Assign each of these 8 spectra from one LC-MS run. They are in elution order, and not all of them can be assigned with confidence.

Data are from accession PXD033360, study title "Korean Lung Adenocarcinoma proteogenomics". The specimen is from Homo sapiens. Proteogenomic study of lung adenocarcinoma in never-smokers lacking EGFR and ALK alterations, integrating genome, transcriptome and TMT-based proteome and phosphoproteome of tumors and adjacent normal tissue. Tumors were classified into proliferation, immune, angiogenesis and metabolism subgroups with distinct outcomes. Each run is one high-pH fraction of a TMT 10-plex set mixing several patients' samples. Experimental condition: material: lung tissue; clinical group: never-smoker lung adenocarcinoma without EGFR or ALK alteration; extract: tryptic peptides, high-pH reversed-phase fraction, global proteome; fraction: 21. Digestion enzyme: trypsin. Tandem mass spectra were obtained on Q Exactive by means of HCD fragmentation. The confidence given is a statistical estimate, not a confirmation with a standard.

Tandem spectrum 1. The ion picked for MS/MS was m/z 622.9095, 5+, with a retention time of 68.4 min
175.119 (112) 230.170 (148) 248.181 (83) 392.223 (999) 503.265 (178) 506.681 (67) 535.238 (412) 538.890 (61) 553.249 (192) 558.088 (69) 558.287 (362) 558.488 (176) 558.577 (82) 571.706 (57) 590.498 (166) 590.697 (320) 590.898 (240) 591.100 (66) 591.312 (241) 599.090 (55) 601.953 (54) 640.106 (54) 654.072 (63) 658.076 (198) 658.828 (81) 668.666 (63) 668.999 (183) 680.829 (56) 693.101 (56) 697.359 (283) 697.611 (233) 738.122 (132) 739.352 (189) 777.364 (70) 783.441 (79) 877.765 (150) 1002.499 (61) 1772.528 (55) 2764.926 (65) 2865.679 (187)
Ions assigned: no ion series assigned
Call: no peptide assigned
Neutral mass: 3109.511 Da

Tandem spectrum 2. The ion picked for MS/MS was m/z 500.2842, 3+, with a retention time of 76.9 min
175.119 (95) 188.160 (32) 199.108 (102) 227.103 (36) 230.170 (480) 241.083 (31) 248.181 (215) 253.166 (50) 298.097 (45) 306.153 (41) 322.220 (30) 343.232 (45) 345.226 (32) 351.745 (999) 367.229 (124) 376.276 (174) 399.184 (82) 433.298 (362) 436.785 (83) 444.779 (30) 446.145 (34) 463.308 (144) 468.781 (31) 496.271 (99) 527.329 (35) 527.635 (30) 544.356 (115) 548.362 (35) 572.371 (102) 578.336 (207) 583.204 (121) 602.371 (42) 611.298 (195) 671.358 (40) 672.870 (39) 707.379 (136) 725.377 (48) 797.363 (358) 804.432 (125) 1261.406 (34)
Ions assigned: 230.170 [whole tag] | 306.153 [b3^2] | 343.232 [y4-NH3^2] | 351.745 [y4^2] | 367.229 [b1] | 376.276 [y1] | 399.184 [b5^2] | 433.298 [y2] | 444.779 [y6^2] | 496.271 [b2] | 572.371 [y3-NH3] | 611.298 [b3] | 797.363 [b5]
Call: [+229.1629]-HEDADIRGK[+229.1629]
Reliability: 0.90
Alternatives: n/a
Intensity explained: 61% | Protein: Beta-glucuronidase (GUSB, P08236) | Neutral mass: 1497.831 Da

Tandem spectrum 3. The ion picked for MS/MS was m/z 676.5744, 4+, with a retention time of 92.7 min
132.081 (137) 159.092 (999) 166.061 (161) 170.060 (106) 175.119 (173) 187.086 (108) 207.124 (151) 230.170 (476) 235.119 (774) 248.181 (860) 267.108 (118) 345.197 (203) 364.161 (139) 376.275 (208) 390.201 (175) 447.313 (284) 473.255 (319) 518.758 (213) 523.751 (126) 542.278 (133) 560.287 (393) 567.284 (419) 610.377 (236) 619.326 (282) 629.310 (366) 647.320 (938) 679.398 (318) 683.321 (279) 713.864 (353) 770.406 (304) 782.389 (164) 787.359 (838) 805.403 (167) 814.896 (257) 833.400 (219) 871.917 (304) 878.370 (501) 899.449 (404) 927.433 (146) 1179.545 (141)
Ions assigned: no ion series assigned
Call: no confident match
Neutral mass: 2702.268 Da

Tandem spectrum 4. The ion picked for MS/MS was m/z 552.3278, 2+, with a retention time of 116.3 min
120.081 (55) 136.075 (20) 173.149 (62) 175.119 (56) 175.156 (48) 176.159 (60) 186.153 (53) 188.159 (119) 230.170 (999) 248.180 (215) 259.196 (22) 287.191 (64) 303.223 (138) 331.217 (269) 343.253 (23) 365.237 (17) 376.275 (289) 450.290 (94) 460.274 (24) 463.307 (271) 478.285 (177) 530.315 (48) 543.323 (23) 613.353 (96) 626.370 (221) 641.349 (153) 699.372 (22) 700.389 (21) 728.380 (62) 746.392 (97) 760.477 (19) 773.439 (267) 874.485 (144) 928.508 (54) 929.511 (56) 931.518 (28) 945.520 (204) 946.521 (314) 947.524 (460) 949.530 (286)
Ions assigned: no ion series assigned
Call: no peptide assigned
Neutral mass: 1102.641 Da

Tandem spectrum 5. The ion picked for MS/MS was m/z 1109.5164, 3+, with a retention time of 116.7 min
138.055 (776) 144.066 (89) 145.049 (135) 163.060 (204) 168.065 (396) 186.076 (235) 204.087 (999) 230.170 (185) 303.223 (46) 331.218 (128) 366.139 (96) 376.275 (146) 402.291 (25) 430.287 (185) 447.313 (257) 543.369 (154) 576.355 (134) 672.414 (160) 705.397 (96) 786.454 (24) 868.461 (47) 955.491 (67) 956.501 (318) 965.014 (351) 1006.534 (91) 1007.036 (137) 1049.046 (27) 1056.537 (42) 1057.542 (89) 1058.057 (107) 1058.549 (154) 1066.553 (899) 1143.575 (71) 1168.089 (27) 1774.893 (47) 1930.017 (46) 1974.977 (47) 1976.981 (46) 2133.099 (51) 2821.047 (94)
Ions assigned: no ion series assigned
Call: no peptide assigned
Neutral mass: 3325.527 Da

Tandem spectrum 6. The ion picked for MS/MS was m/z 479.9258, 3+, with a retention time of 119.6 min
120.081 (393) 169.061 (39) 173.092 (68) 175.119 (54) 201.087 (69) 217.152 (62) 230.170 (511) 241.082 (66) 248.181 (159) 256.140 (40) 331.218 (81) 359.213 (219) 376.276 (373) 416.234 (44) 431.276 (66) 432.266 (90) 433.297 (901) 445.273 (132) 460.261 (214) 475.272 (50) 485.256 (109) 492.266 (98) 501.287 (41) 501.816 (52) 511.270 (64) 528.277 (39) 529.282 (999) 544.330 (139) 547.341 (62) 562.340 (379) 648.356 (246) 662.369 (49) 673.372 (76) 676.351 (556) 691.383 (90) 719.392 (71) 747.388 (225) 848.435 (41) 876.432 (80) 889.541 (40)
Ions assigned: no ion series assigned
Call: not identified
Neutral mass: 1436.756 Da

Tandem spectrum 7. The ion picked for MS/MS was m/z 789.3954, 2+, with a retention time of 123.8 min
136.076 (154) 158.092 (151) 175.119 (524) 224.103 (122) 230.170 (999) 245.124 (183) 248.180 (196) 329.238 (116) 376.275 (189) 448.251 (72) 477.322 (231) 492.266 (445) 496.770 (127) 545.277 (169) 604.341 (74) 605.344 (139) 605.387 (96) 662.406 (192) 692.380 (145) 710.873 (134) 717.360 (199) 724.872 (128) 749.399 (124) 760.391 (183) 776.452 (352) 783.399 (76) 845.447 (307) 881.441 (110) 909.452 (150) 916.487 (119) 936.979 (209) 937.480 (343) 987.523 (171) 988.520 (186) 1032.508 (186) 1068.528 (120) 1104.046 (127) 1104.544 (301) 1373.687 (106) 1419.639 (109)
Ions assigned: no ion series assigned
Call: no peptide assigned
Neutral mass: 1576.776 Da

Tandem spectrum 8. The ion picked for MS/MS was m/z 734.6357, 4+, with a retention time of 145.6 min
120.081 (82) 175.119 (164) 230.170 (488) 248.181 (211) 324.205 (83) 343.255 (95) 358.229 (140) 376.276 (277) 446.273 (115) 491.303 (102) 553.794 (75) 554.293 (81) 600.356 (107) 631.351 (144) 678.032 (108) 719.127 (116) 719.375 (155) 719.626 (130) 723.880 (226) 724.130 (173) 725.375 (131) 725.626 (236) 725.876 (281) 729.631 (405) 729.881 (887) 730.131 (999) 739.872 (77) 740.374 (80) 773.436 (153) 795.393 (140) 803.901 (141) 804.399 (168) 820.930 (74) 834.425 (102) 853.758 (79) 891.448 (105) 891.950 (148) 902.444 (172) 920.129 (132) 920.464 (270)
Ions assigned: no ion series assigned
Call: unassigned
Neutral mass: 2934.514 Da